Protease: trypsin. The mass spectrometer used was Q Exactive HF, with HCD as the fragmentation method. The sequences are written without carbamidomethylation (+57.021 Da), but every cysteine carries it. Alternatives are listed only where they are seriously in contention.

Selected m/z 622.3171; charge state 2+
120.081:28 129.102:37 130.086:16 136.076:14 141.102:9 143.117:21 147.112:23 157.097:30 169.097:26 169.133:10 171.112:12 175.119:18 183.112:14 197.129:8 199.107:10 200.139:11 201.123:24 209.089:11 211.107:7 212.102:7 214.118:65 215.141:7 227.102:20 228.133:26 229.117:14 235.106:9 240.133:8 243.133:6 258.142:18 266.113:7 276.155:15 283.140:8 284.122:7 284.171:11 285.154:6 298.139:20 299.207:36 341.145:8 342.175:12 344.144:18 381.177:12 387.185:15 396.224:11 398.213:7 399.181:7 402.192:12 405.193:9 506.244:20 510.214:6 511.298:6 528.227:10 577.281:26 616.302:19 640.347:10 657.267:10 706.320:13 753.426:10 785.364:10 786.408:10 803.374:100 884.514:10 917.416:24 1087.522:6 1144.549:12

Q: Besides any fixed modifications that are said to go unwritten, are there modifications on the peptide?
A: No, none to report.

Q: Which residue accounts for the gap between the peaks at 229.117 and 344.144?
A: The spacing comes out at 115.027. That corresponds to aspartate (D), residue mass 115.027.

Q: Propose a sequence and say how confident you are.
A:
- LDDFLELNHK	0.99

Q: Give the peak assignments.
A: 120.081: F immonium | 129.102: y1-H2O | 130.086: y1-NH3 | 147.112: y1 | 201.123: a2 | 211.107: b2-H2O | 229.117: b2 | 284.171: y2 | 344.144: b3 | 398.213: y3 | 511.298: y4 | 753.426: y6

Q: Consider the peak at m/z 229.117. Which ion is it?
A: For m/z 229.117, the assignment is b2: the first 2 residues (LD), charge 1+.

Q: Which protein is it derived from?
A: Ubiquitin-like domain-containing CTD phosphatase 1 (Ublcp1, Q8BGR9), residues 297 to 306.